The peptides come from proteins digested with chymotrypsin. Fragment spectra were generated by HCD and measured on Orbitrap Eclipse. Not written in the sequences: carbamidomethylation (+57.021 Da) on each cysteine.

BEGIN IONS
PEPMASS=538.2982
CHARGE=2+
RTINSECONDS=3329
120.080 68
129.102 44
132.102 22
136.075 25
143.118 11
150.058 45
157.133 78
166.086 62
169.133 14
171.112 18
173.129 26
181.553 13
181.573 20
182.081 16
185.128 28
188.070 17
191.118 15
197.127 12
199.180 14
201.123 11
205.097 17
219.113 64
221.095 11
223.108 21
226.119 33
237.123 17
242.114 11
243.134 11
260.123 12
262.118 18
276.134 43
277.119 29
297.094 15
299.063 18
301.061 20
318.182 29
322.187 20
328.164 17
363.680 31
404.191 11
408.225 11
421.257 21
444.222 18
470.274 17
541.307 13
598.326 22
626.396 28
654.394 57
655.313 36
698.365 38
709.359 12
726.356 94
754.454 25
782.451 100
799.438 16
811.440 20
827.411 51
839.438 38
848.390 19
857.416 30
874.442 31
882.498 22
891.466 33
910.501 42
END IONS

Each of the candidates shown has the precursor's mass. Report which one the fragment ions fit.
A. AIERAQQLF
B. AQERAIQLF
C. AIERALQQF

C
How many b and y ions does each candidate match? 6 for A, 2 for B and 8 for C.

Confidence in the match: firm, 99%
Interpreted peaks:
120.080  imm(F)
157.133  a2
166.086  y1
185.128  b2
276.134  y2-H2O
277.119  y2-NH3
404.191  y3-H2O
470.274  b4
541.307  b5
626.396  a6
654.394  b6
754.454  a7
782.451  b7
874.442  y7-NH3
891.466  y7
910.501  b8